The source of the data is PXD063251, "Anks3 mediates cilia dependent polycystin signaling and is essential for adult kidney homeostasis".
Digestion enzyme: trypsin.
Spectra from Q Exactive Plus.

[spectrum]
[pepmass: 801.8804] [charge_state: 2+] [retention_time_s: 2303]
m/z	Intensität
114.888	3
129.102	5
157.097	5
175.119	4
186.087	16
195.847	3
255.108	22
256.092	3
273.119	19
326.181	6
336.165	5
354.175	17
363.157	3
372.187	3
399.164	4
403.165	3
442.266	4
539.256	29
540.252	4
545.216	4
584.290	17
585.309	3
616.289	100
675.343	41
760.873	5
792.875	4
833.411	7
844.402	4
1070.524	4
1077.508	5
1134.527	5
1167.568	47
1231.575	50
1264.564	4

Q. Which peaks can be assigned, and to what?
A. 175.12 y1 | 675.34 y7 | 833.41 y9 | 1077.51 y11 | 539.26 y11²⁺ | 1134.53 y12 | 1231.58 y13 | 616.29 y13²⁺ | 186.09 b2 | 273.12 b3 | 372.19 b4 | 1070.52 y12-CH4SO | 584.29 y13-CH4SO²⁺ | 255.11 b3-H2O | 256.09 b3-NH3 | 354.18 b4-H2O | 792.88 precursor-H2O²⁺ | 403.17 internal PM(+15.99)SA

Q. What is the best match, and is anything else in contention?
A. QGSVPGPM(+15.99)SAPASGSTR
Match probability: 0.99
Other contenders: none

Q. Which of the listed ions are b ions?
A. b2, b3 and b4.

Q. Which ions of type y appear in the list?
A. y1, y7, y9, y11, y12 and y13.

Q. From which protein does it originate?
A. E3 ubiquitin-protein ligase TRIM47 (Trim47, Q8C0E3), residues 81 to 97.

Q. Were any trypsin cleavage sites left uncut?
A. Zero.